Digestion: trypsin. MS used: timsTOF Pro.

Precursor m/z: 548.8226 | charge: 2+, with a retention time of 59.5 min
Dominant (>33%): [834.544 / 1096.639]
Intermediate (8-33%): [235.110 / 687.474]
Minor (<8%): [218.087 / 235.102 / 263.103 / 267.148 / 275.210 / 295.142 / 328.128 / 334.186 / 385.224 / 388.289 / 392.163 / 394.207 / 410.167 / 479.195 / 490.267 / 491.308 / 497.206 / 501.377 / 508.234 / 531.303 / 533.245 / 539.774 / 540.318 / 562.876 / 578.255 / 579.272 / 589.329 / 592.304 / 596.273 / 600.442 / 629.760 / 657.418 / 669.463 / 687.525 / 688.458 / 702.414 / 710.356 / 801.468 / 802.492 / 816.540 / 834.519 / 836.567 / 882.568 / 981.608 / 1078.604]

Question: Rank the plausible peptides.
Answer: DFFSVILKK (99%)

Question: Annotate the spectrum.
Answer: 1096.639 (p), 834.544 (y7), 687.474 (y6), 235.110 (a2), 600.442 (y5), 981.608 (y8), 491.308 (y8++), 501.377 (y4), 388.289 (y3), 410.167 (b3), 816.540 (y7-H2O), 295.142 (int. FF), 263.103 (b2), 596.273 (b5), 497.206 (b4), 578.255 (b5-H2O), 540.318 (p-NH3++), 669.463 (y6-H2O), 267.148 (int. FF-CO), 479.195 (b4-H2O), 392.163 (b3-H2O), 275.210 (y2)

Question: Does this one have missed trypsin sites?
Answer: 1; cleavage was missed after K8.

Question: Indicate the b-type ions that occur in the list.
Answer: b2, b3, b4 and b5.

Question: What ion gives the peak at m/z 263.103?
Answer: That's b2 at m/z 263.103, in other words the first 2 residues (DF), charge 1+.